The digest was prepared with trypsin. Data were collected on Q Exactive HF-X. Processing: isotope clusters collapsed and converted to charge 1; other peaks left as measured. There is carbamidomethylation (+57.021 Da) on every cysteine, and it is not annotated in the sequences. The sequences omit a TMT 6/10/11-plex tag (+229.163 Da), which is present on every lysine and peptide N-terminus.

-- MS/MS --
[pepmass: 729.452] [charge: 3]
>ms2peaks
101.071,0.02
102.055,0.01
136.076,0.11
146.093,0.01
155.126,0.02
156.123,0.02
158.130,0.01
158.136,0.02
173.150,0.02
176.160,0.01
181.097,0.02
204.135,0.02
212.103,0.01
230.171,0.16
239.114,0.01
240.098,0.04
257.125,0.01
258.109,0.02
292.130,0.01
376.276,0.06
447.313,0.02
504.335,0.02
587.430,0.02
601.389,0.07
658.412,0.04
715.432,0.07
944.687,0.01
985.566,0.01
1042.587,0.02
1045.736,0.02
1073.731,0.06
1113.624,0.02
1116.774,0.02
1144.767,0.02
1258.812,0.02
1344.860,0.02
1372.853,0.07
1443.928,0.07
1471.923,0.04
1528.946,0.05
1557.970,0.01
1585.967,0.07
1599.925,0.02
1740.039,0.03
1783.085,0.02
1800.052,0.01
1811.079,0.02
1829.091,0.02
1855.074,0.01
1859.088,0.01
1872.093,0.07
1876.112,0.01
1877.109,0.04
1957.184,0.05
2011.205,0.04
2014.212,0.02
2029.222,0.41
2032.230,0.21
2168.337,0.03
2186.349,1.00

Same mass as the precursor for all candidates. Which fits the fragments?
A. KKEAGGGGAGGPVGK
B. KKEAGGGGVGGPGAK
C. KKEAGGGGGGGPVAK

KKEAGGGGVGGPGAK, option B.

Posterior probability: 0.99
Annotation: 102.055 [imm. E] | 212.103 [internal GGP] | 230.171 [tag ion] | 240.098 [internal EAG-18] | 258.109 [internal EAG] | 376.276 [y_1] | 447.313 [y_2] | 504.335 [y_3] | 587.430 [b_1] | 601.389 [y_4] | 658.412 [y_5] | 715.432 [y_6] | 944.687 [b_2] | 985.566 [y_10] | 1042.587 [y_11] | 1045.736 [a_3] | 1073.731 [b_3] | 1113.624 [y_12] | 1116.774 [a_4] | 1144.767 [b_4] | 1258.812 [b_6] | 1344.860 [a_8] | 1372.853 [b_8] | 1443.928 [a_9] | 1471.923 [b_9] | 1528.946 [b_10] | 1557.970 [a_11] | 1585.967 [b_11] | 1599.925 [y_14] | 1740.039 [b_13] | 1783.085 [a_14] | 1811.079 [b_14] | 2186.349 [prec]